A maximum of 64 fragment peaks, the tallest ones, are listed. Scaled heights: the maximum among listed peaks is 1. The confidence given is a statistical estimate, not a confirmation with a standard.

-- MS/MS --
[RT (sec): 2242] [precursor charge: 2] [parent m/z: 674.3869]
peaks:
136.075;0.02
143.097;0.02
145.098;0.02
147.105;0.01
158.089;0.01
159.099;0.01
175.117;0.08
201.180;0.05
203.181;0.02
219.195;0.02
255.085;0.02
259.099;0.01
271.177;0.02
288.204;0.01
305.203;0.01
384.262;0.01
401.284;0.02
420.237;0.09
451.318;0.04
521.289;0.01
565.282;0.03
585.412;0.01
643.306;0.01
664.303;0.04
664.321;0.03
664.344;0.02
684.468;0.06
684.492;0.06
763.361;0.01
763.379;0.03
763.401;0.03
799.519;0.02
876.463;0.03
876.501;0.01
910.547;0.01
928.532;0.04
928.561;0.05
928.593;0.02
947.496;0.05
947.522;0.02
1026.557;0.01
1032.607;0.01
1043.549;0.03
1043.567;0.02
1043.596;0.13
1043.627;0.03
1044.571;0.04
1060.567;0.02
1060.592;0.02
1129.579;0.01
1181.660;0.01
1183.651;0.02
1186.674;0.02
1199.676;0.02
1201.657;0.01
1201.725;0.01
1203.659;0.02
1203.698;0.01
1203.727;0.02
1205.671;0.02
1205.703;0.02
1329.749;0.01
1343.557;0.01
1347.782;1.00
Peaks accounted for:
175.117  y_1 +R
288.204  y_2 +I
401.284  y_3 +L
585.412  y_5 +LA
684.468  y_6 +V
799.519  y_7 +D
928.532  y_8 +E
420.237  b_1 +[iTRAQ8plex]-D
664.303  b_3 +ED
763.379  b_4 +V
876.463  b_5 +L
947.496  b_6 +A
1060.592  b_7 +L
158.089  y_1-NH3
271.177  y_2-NH3
384.262  y_3-NH3
910.547  y_8-H2O
521.289  a_2
1347.782  precursor
Plausible peptides: {"[iTRAQ8plex]-DEDVLALIR": "very high"}
Modified residues: an iTRAQ 8-plex tag on the N-terminus
Elemental formula: C52[13C]7H102N15[15N]O19
Monoisotopic mass: 1346.7712 Da
Observed mass: 1346.759 Da
Residues the ladder does not order: none

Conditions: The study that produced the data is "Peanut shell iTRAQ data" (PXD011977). Source species: Arachis hypogaea. Conditions of this sample: run type: fraction series; material: shell; extract: high-pH reversed-phase peptide fraction; itraq channels: mixed treatment conditions. Protease for the digest: trypsin. Instrument = TripleTOF 5600.